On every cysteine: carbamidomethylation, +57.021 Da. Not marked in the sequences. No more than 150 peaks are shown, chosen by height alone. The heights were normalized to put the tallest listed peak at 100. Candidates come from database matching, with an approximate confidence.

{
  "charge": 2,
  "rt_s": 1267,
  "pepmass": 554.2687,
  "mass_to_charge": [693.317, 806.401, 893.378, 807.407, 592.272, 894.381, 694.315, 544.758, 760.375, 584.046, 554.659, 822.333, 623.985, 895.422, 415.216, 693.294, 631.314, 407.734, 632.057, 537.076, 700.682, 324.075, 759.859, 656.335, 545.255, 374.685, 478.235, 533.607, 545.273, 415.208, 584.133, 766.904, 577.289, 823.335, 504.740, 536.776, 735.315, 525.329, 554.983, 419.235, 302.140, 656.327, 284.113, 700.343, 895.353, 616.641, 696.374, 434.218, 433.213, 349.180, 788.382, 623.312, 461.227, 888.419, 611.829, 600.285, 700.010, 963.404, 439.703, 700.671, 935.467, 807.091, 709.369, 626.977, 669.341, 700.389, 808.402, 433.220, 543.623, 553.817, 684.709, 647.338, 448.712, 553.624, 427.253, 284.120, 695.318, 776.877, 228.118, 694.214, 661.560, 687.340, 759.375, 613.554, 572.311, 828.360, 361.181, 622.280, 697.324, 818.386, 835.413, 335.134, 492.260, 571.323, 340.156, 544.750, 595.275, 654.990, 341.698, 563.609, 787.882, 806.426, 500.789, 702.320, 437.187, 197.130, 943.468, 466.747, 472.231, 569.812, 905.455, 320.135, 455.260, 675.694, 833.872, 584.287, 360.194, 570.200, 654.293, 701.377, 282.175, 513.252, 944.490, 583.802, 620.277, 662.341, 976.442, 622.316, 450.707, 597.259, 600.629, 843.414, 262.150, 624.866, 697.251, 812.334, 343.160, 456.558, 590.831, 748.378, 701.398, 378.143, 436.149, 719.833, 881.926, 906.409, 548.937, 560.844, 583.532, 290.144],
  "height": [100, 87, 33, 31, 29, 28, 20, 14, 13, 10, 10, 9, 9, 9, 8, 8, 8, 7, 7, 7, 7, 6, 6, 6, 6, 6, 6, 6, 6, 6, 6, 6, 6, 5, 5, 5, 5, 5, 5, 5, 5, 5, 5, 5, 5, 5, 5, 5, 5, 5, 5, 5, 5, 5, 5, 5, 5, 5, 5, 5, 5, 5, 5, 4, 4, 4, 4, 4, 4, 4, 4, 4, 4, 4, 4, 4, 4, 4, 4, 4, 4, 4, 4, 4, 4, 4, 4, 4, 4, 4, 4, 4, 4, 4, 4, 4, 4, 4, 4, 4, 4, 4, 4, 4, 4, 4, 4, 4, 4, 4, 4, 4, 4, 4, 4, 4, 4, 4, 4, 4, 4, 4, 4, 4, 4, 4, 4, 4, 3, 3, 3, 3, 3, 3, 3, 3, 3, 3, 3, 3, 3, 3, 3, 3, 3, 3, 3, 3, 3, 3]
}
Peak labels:
y2	262.150
b3-H2O	284.120
b3	302.140
y3	349.180
b4	415.216
parent-H2O²⁺	545.273
y5	592.272
y6	693.317
y6 isotope	694.315
y6 2nd isotope	695.318
y7-H2O	788.382
y7	806.401
y7 isotope	807.407
b8-H2O	828.360
y8	905.455
Plausible peptides:
1. DSVLTDQSSR | high
Share of listed intensity explained: 31%
Bonds covered: 6 of 9
Protein match: Transcription regulator TrmB N-terminal domain-containing protein (NEF87_001274, A0ABY6HQY6)
Stretches of unproven order: D1-S2, D6-Q7, S9-R10

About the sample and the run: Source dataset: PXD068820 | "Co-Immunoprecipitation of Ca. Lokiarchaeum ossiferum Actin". Derived from Candidatus Lokiarchaeum ossiferum. Sample conditions: material: formaldehyde-crosslinked cell lysate; treatment: anti-Lokiactin antibody pull-down; extract: immunoprecipitation, on-bead digest. Digestion enzyme: trypsin. Measured on timsTOF HT.